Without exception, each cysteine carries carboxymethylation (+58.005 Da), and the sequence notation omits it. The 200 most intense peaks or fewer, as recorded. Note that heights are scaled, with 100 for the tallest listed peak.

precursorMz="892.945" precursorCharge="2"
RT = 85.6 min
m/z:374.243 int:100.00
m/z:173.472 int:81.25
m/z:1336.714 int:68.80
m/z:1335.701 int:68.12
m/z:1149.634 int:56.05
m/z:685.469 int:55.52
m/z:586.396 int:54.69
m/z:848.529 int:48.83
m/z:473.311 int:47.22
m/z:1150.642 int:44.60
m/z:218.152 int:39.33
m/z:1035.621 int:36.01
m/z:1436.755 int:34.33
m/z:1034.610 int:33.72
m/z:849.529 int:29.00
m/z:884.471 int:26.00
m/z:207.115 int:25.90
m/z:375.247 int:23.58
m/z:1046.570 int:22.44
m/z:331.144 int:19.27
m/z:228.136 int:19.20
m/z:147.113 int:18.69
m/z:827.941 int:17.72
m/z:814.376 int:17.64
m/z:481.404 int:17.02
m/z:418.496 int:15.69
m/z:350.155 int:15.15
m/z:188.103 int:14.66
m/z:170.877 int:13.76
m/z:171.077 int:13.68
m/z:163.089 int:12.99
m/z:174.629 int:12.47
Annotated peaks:
- y1 +K, 147.113
- y2 +A, 218.152
- y4 +GV, 374.243
- y5 +V, 473.311
- y6 +L, 586.396
- y7 +V, 685.469
- y8 +Y, 848.529
- y9 +W, 1034.610
- y10 +D, 1149.634
- y12 +GE, 1335.701
- y13 +T, 1436.755
- b3-H2O, 331.144
- a2, 207.115
- internal GVA, 228.136
- internal WY, 350.155
- y4 13C, 375.247
- y8 13C, 849.529
- y9 13C, 1035.621
- y10 13C, 1150.642
- y12 13C, 1336.714
Putative IDs:
  FSNTGEDWYVLVGVAK (almost certain)
PTMs: none
Molecular formula: C83H121N19O25
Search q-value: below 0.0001
Source protein: Splicing factor 3B subunit 3 (Sf3b3, Q921M3)
Protein positions: 896-911
Species: Mus musculus
Neutral mass: 1783.875 Da
Residues whose order the peaks leave open: F1-N3, G5-E6, G13-V14

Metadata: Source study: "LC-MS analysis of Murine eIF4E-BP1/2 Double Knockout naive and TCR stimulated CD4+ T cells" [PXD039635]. The sample was sourced from Mus musculus. Conditions of this sample: material: CD4+ T cells. Protease for the digest: trypsin. The instrument in this experiment was Orbitrap Fusion.